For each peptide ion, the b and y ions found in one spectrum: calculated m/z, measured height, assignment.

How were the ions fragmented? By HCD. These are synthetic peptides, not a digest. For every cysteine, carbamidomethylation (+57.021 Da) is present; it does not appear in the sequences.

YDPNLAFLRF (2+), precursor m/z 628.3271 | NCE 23
166.09[0.05] "y1"
279.10[0.12] "b2"
322.19[0.02] "y2"
435.27[0.02] "y3"
489.28[1.00] "y8 2+"
490.19[0.01] "b4"
545.79[0.04] "b9 2+"
546.80[0.04] "y9 2+"
582.34[0.07] "y4"
603.28[0.05] "b5"
653.38[0.13] "y5"
674.31[0.03] "b6"
766.46[0.04] "y6"
821.38[0.01] "b7"
880.50[0.03] "y7"
977.56[0.18] "y8"
1090.57[0.02] "b9"
1092.58[0.01] "y9"

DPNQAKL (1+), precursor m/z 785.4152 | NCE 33
213.09[0.06] "b2"
260.20[0.18] "y2"
327.13[0.15] "b3"
331.23[0.08] "y3"
455.19[0.49] "b4"
459.29[0.17] "y4"
526.23[0.53] "b5"
573.34[0.11] "y5"
654.32[0.06] "b6"
670.39[1.00] "y6"

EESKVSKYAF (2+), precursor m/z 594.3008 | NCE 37
166.09[1.00] "y1"
237.12[0.49] "y2"
259.09[0.28] "b2"
346.12[0.05] "b3"
400.19[0.07] "y3"
421.74[0.05] "y7 2+"
465.26[0.09] "y8 2+"
474.22[0.05] "b4"
476.24[0.03] "b8 2+"
511.76[0.06] "b9 2+"
528.28[0.18] "y4"
573.29[0.23] "b5"
615.31[0.33] "y5"
660.32[0.11] "b6"
714.38[0.21] "y6"
788.41[0.07] "b7"
842.48[0.09] "y7"
929.51[0.11] "y8"
951.48[0.04] "b8"
1022.52[0.03] "b9"

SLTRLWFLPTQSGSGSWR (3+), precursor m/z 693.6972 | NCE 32
175.12[0.15] "y1"
201.12[0.11] "b2"
361.20[0.04] "y2"
379.22[0.03] "b6 2+"
432.70[0.02] "y8 2+"
448.23[0.05] "y3"
452.76[0.09] "b7 2+"
458.27[0.09] "b4"
483.23[0.03] "y9 2+"
505.25[0.17] "y4"
509.30[0.06] "b8 2+"
531.75[0.45] "y10 2+"
557.82[0.01] "b9 2+"
571.36[0.09] "b5"
588.29[0.07] "y11 2+"
592.28[0.16] "y5"
608.35[0.01] "b10 2+"
649.31[0.51] "y6"
672.38[0.03] "b11 2+"
736.34[0.85] "y7"
757.44[0.28] "b6"
864.40[0.47] "y8"
904.50[0.85] "b7"
939.98[0.05] "y16 2+"
965.44[0.29] "y9"
1017.59[1.00] "b8"
1062.50[0.74] "y10"
1175.58[0.04] "y11"
1215.69[0.04] "b10"

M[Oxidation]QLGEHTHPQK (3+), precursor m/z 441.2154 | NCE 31
147.11[0.25] "y1"
186.62[0.04] "y3 2+"
255.15[0.04] "y4 2+"
275.17[0.10] "y2"
276.10[0.19] "b2"
305.67[0.06] "y5 2+"
372.22[1.00] "y3"
374.20[0.22] "y6 2+"
389.19[0.10] "b3"
438.72[0.04] "y7 2+"
446.21[0.02] "b4"
467.23[0.72] "y8 2+"
475.71[0.02] "b8 2+"
509.28[0.11] "y4"
523.77[0.39] "y9 2+"
575.25[0.04] "b5"
587.80[0.03] "y10 2+"
610.33[0.20] "y5"
712.31[0.02] "b6"
747.39[0.08] "y6"
813.36[0.04] "b7"
933.45[0.06] "y8"

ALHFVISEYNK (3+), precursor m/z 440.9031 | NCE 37
147.11[0.18] "y1"
185.13[0.01] "b2"
261.16[0.41] "y2"
322.19[1.00] "b3"
424.22[0.32] "y3"
469.26[0.56] "b4"
553.26[0.07] "y4"
568.32[0.28] "b5"
640.29[0.33] "y5"
681.41[0.02] "b6"
753.38[0.02] "y6"

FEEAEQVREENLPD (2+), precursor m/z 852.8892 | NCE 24
231.10[1.00] "y2"
277.12[0.07] "b2"
344.18[0.06] "y3"
406.16[0.04] "b3"
477.20[0.03] "b4"
606.24[0.02] "b5"
624.28[0.02] "b10 2+"
681.30[0.13] "b11 2+"
734.30[0.01] "b6"
737.84[0.12] "b12 2+"
786.37[0.01] "b13 2+"
833.37[0.02] "b7"
872.41[0.05] "y7"
971.48[0.02] "y8"
989.47[0.01] "b8"
1099.54[0.02] "y9"
1228.58[0.02] "y10"
1247.55[0.02] "b10"
1299.62[0.02] "y11"
1361.60[0.05] "b11"
1428.66[0.01] "y12"
1474.68[0.29] "b12"

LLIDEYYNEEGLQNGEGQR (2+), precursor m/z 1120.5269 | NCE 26
175.12[0.15] "y1"
227.18[0.65] "b2"
303.18[0.07] "y2"
340.26[0.09] "b3"
360.20[0.52] "y3"
455.29[0.21] "b4"
489.24[0.11] "y4"
546.26[0.42] "y5"
584.33[0.23] "b5"
660.31[0.64] "y6"
747.39[0.20] "b6"
788.36[0.69] "y7"
893.39[0.05] "y15 2+"
901.45[0.23] "y8"
910.46[0.12] "b7"
958.47[1.00] "y9"
1007.44[0.07] "y17 2+"
1024.50[0.08] "b8"
1087.51[0.67] "y10"
1153.54[0.14] "b9"
1216.56[0.50] "y11"
1282.58[0.08] "b10"
1330.60[0.88] "y12"
1339.61[0.08] "b11"
1452.69[0.04] "b12"
1493.66[0.85] "y13"
1580.75[0.03] "b13"
1656.72[0.39] "y14"
1785.77[0.15] "y15"
1900.79[0.21] "y16"

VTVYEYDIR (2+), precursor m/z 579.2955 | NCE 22
175.12[0.04] "y1"
201.12[0.64] "b2"
288.20[0.24] "y2"
300.19[0.09] "b3"
403.23[0.06] "y3"
429.70[0.05] "y6 2+"
463.26[0.06] "b4"
479.24[0.34] "y7 2+"
529.76[0.12] "y8 2+"
566.29[0.25] "y4"
592.30[0.05] "b5"
695.34[0.42] "y5"
755.36[0.01] "b6"
858.40[1.00] "y6"
870.39[0.04] "b7"
957.47[0.73] "y7"
1058.52[0.15] "y8"